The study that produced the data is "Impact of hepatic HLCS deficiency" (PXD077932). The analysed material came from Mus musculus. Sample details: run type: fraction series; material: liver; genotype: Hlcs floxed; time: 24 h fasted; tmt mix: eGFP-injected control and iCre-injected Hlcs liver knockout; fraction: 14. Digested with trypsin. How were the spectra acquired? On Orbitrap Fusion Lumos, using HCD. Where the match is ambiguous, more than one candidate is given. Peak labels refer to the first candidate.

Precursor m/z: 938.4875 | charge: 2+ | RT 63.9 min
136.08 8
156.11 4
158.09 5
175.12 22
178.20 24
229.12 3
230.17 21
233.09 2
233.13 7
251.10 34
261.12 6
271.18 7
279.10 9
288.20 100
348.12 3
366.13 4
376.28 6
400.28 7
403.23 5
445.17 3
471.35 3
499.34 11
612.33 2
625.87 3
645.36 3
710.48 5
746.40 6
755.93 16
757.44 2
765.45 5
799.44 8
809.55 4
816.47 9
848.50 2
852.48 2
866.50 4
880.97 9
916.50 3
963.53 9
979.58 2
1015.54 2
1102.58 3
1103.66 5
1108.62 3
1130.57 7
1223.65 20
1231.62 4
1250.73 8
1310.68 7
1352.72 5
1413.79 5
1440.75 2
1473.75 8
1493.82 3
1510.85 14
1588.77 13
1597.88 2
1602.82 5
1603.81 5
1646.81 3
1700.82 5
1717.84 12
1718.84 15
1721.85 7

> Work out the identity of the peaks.
175.12: y1, 288.20: y2, 403.23: y3, 645.36: y5, 746.40: y6, 1103.66: y7, 1250.73: y8, 625.87: y8^2+, 1413.79: y9, 1510.85: y10, 755.93: y10^2+, 1597.88: y11, 799.44: y11^2+, 880.97: y12^2+, 279.10: b2, 366.13: b3, 1130.57: b7, 1231.62: b8, 1473.75: b10, 1588.77: b11, 158.09: y1-NH3, 271.18: y2-NH3, 1493.82: y10-NH3, 348.12: b3-H2O, 445.17: b4-H2O, 251.10: a2, 1102.58: a7, 229.12: int DL, 233.13: int PY-CO, 261.12: int PY, 765.45: int PYFK[+229.1629], 866.50: int PYFK[+229.1629]T, 979.58: int PYFK[+229.1629]TI, 136.08: imm(Y), 230.17: intact tag

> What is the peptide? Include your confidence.
1. DYSPYFK[+229.1629]TIEDLR: near certain, 99%

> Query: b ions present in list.
b2, b3, b7, b8, b10 and b11.

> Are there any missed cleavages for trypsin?
Missed cleavage count: 1; located after K7.

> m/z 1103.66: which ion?
The ion at m/z 1103.66 is y7, corresponding to the last 7 residues (KTIEDLR), charge 1+.